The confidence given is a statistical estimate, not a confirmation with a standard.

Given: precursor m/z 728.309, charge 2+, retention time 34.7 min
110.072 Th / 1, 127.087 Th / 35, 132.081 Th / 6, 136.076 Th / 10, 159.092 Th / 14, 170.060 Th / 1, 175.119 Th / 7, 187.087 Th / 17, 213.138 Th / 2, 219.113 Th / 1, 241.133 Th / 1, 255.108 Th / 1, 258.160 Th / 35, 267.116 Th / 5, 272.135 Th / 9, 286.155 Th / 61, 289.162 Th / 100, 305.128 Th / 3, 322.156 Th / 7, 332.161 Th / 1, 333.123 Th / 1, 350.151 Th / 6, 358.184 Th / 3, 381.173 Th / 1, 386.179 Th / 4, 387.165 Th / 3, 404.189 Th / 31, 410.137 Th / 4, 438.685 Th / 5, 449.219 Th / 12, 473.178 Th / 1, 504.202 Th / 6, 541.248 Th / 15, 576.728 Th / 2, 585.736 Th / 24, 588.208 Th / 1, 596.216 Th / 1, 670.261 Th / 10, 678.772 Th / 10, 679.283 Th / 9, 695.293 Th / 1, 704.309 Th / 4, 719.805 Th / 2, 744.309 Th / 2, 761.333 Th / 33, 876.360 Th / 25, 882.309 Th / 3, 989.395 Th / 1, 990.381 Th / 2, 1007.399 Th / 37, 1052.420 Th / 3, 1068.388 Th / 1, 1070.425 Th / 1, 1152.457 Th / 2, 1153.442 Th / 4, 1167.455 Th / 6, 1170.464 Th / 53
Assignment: VWYMDGYHN[Deamidated]NR
Match confidence: near certain, 99%
Monoisotopic mass: 1454.6037 Da | Share of listed intensity explained: 85% | Bonds covered: 10 of 10 | Source protein: Noelin (OLFM1, Q99784) | Position in protein: 262-272 | Residues the ladder does not order: none
Assigned peaks: 289.16 = y2, 286.16 = b2, 1170.46 = y9, 1007.40 = y8, 258.16 = a2, 761.33 = y6, 404.19 = y3, 876.36 = y7, 585.74 = y9++, 541.25 = y4, 159.09 = Imm-W, 449.22 = b3, 678.77 = y10++, 136.08 = Imm-Y, 670.26 = y10-NH3++, 272.14 = y2-NH3, 322.16 = internal WY-CO, 175.12 = y1, 504.20 = y8++, 350.15 = internal WY, 1167.46 = b9, 438.69 = y7++, 386.18 = y3-H2O, 704.31 = y5, 410.14 = internal YMD, 1153.44 = y9-NH3, 387.17 = y3-NH3, 1152.46 = y9-H2O, 990.38 = y8-NH3, 576.73 = y9-H2O++, 744.31 = y6-NH3, 989.40 = y8-H2O, 596.22 = internal WYMD, 381.17 = y6++, 110.07 = Imm-H, 473.18 = internal DGYH, 695.29 = b5

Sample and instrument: The specimen is from Homo sapiens. Proteins were digested with trypsin. Fragmentation technique: HCD.